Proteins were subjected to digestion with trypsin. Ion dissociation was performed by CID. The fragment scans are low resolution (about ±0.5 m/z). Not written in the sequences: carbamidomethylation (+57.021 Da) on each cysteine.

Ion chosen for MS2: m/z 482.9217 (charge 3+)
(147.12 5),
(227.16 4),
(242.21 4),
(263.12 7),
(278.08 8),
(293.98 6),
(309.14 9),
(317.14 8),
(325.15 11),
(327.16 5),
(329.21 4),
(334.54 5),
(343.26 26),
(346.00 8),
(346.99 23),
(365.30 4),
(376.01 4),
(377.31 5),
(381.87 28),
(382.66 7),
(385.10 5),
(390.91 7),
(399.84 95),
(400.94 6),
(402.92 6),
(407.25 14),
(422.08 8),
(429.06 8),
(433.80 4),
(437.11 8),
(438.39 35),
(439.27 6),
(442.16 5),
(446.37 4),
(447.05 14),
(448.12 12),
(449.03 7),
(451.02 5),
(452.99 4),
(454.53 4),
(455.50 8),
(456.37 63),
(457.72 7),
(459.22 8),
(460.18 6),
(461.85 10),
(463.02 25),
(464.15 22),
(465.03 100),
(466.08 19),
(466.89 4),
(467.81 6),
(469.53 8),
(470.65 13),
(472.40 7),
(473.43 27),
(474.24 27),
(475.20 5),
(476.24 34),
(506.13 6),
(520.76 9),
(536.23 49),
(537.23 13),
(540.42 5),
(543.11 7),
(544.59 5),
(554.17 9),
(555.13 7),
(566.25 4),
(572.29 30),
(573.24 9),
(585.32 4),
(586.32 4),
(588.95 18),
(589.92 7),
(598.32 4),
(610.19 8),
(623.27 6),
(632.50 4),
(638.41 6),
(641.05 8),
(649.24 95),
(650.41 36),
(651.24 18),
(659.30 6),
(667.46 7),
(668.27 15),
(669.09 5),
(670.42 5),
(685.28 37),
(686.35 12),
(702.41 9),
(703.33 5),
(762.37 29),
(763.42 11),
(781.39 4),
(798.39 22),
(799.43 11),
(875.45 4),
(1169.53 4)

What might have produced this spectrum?
NSDAAILLLEEMK
Certainty: 99%

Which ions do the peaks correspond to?
y1 147.12, y2 278.08, b3 317.14, y5^2+ 325.15, b7^2+ 343.26, y6^2+ 381.87, b8^2+ 399.84, y3 407.25, y7^2+ 438.39, b5-17 442.16, b9^2+ 456.37, b5 459.22, b10^2+ 520.76, y4 536.23, y4 isotope 537.23, b6-18 554.17, b6 572.29, b6 isotope 573.24, b11^2+ 585.32, y11^2+ 623.27, y5 649.24, y5 isotope 650.41, b7-17 668.27, b7-17 isotope 669.09, b7 685.28, b7 isotope 686.35, y6 762.37, y6 isotope 763.42, b8-17 781.39, b8 798.39, b8 isotope 799.43, y7 875.45, b11 1169.53

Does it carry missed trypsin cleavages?
Zero.

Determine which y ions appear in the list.
y1, y2, y3, y4, y5, y6, y7 and y11.

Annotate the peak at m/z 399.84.
m/z 399.84: b8^2+, the first 8 residues (NSDAAILL), charge 2+.